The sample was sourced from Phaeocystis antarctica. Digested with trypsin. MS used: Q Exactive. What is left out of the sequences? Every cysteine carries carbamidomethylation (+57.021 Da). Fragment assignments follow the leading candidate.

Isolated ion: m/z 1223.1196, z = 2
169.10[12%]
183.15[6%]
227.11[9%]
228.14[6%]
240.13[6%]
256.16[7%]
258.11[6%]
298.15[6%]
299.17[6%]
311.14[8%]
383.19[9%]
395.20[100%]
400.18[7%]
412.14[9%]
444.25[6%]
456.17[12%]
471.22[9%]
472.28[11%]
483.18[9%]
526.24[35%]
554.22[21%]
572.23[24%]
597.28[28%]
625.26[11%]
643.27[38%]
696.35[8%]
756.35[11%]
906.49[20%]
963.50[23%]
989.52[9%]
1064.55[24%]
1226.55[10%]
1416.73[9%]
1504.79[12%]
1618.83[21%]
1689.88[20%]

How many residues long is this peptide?
Residues: 26.

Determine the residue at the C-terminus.
H = histidine.

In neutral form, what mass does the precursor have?
Using (m/z − 1.00728) × 2, the mass is 2444.225 Da.

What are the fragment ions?
int. PA = 169.10 | y2 = 227.11 | int. PAA = 240.13 | int. AAL = 256.16 | int. ADA = 258.11 | y3 = 298.15 | y4 = 395.20 | b5-H2O = 412.14 | b6-H2O = 483.18 | y5 = 526.24 | b7-H2O = 554.22 | b7 = 572.23 | y6 = 597.28 | b8-H2O = 625.26 | b8 = 643.27 | y7 = 696.35 | b9 = 756.35 | y9 = 906.49 | y10 = 963.50 | y11 = 1064.55 | y14-NH3 = 1416.73 | y15 = 1504.79 | y16 = 1618.83 | y17 = 1689.88

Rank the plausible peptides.
AGDADAAALANAQQLTGPIVAMPAAH (confidence 0.99)

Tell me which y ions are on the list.
y2, y3, y4, y5, y6, y7, y9, y10, y11, y15, y16 and y17.

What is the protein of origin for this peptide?
60S ribosomal protein L13 (PANT1444_LOCUS20532, A0A7S0I4P0), residues 150 to 175.

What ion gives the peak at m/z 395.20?
mz=395.20; ion=y4; description=the last 4 residues (PAAH), charge 1+